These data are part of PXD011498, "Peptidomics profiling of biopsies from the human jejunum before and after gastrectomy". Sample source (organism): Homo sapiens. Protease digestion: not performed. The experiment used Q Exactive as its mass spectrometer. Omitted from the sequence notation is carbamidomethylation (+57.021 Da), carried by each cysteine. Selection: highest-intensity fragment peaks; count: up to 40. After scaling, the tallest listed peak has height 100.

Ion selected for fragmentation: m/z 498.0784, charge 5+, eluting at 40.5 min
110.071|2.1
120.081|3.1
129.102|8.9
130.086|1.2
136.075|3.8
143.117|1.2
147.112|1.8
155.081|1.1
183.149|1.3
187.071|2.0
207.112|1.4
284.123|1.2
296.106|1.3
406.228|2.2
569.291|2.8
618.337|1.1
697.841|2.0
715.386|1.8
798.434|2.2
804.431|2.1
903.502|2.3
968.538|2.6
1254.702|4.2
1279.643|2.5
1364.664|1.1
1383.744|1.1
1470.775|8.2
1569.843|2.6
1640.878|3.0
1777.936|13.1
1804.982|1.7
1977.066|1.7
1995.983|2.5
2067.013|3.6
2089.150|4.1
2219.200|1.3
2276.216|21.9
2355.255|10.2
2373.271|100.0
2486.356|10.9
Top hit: LPGELAKHAVSEGTKAVTKYTSAK (99%)
Modifications: none | Elemental formula: C110H184N30O35 | Calculated mass: 2485.3540 Da | Mass error: +0.6 ppm | Matched intensity: 87% | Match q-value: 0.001 | Measured neutral mass: 2485.356 Da | Residues whose order the peaks leave open: E4-L5, A6-K7, G13-K15, A16-V17, T18-K19, T21-A23
Fragment annotation: 110.071 (H immonium), 129.102 (y1-H2O+), 130.086 (y1-NH3+), 136.075 (Y immonium), 147.112 (y1+), 155.081 (internal PG), 183.149 (a2+), 187.071 (internal GE), 284.123 (internal PGE), 406.228 (y4+), 569.291 (y5+), 798.434 (y7+), 968.538 (y9+), 1254.702 (y12+), 1383.744 (y13+), 1470.775 (y14+), 1569.843 (y15+), 1640.878 (y16+), 1777.936 (y17+), 1977.066 (y19+), 2219.200 (y21+), 2276.216 (y22+), 2355.255 (y23-H2O+), 2373.271 (y23+), 2486.356 (precursor+)